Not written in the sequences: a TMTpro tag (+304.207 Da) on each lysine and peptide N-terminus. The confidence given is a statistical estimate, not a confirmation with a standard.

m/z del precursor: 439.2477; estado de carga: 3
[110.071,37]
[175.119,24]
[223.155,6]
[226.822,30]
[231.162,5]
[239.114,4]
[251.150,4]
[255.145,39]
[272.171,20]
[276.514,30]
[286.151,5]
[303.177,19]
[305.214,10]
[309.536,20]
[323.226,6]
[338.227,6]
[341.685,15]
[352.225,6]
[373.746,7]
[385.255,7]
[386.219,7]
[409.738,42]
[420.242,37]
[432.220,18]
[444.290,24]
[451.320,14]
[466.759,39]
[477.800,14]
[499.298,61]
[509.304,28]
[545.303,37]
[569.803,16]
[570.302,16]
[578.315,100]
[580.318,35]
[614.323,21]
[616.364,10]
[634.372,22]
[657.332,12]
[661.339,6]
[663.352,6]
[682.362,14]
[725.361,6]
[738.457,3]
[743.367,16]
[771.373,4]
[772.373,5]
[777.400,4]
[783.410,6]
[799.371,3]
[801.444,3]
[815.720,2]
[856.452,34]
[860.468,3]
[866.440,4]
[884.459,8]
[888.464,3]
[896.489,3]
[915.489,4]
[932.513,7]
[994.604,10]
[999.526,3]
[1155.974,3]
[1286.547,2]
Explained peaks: y1 175.119, y2 303.177, y3 432.220, y4 545.303, y5 682.362, y5^2 341.685, y6 783.410, y7 896.489, b1 420.242, b3 634.372, b4^2 386.219, y2-NH3 286.151, b3-H2O 616.364, H immonium 110.071, intact tag 305.214
Best hit: DLTHLEQR
Conf.: 99%
Alternative assignments: none
Mods: only the fixed ones
Protein's organism: Bdellovibrio bacteriovorus
Precursor neutral mass: 1314.721 Da
Order not shown by the fragments: none
Probably co-isolated: RLEDNLPR (3+), giving y2 272.171, y3 385.255, y4 499.298, y5 614.323, y6 743.367, y7 856.452, b5 932.513

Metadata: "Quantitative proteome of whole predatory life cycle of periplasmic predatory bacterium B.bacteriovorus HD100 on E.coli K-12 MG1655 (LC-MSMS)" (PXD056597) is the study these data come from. Sample from Bdellovibrio bacteriovorus HD100. Conditions of this sample: strain: HD100 and K-12 MG1655; material: cell pellet; genotype: wild type; medium: Ca/HEPES buffer. The peptides result from digestion with trypsin. Measured on Orbitrap Fusion Lumos.